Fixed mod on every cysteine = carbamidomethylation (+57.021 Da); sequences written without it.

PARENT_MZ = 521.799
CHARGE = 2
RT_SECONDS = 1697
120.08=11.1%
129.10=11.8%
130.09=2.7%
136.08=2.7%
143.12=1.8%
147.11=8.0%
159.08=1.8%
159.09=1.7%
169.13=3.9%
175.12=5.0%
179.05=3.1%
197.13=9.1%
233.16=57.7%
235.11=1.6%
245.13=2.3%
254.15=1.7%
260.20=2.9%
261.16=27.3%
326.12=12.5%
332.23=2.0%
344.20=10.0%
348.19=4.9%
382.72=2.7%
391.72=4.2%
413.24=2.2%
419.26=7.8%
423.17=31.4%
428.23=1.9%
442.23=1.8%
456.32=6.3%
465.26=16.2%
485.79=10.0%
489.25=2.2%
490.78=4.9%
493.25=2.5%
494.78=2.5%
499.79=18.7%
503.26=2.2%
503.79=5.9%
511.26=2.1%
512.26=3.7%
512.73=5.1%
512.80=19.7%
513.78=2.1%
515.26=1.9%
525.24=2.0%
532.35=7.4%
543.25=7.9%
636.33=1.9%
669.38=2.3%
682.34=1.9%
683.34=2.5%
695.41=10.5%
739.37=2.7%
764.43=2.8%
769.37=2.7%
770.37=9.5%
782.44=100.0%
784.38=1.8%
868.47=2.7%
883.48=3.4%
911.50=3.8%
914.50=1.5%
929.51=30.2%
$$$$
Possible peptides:
- IFSYLSGKK: 0.99
Modified residues: none | Bond coverage: 7 of 8 | Neutral mass: 1041.583 Da | Stretches of unproven order: G7-K8
Peaks accounted for:
F immonium 120.08
y1-H2O 129.10
y1-NH3 130.09
Y immonium 136.08
y1 147.11
a2 233.16
internal-FS 235.11
b2 261.16
y3 332.23
b3 348.19
y7-H2O^2 382.72
y7^2 391.72
y4 419.26
y8^2 465.26
b4-H2O 493.25
b4 511.26
y5 532.35
y6 695.41
y7-H2O 764.43
y7 782.44
y8-H2O 911.50
y8 929.51

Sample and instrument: Experimental condition: run type: standard. Ion dissociation was performed by HCD. These are synthetic peptides, not a digest.